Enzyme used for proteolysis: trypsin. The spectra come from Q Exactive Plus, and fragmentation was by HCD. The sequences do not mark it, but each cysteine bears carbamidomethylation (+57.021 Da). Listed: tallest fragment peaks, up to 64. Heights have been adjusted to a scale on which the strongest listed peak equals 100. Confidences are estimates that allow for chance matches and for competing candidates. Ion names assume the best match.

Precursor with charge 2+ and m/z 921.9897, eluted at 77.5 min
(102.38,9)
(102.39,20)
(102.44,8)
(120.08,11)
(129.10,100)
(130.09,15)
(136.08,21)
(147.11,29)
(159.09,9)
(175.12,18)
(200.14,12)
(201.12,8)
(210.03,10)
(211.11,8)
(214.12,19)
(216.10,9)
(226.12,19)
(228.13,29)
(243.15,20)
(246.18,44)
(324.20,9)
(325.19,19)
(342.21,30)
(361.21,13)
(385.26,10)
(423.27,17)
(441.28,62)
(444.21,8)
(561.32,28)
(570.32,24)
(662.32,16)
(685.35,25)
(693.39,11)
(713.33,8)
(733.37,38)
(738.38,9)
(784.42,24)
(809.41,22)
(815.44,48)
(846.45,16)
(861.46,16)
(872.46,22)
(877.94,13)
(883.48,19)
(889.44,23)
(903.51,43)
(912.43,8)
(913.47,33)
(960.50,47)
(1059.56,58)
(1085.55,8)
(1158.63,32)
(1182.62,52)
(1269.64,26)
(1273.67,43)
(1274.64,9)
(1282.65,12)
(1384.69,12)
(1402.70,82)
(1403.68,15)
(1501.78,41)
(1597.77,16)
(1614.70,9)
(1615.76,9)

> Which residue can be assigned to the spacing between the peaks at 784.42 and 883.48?
They sit 99.06 apart, and that matches valine (V) (residue mass 99.07).

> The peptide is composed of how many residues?
Its length is 17 residues.

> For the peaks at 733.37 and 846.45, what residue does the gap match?
Here the gap is 113.08, a match for leucine or isoleucine (L/I) with its residue mass of 113.08.

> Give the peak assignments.
y1-H2O = 129.10; y1-NH3 = 130.09; y1 = 147.11; internal NL-CO = 200.14; internal SL = 201.12; b2 = 214.12; internal NL = 228.13; internal NK = 243.15; y2 = 246.18; b3-H2O = 324.20; b3-NH3 = 325.19; b3 = 342.21; y3 = 361.21; b4-H2O = 423.27; b4 = 441.28; y5 = 561.32; b5 = 570.32; b6 = 685.35; y7 = 733.37; b7 = 784.42; y15 2+ = 815.44; y8 = 846.45; y16 2+ = 872.46; b8 = 883.48; parent-NH3 2+ = 913.47; y9 = 960.50; y10 = 1059.56; y11 = 1158.63; y12 = 1273.67; b12 = 1282.65; y13-H2O = 1384.69; y13 = 1402.70; y14 = 1501.78

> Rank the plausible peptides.
VNKVEDVVNLGDSLDVK (confidence 99%)

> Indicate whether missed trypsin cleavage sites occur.
missed=1; after K3.

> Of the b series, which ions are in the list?
b2, b3, b4, b5, b6, b7, b8 and b12.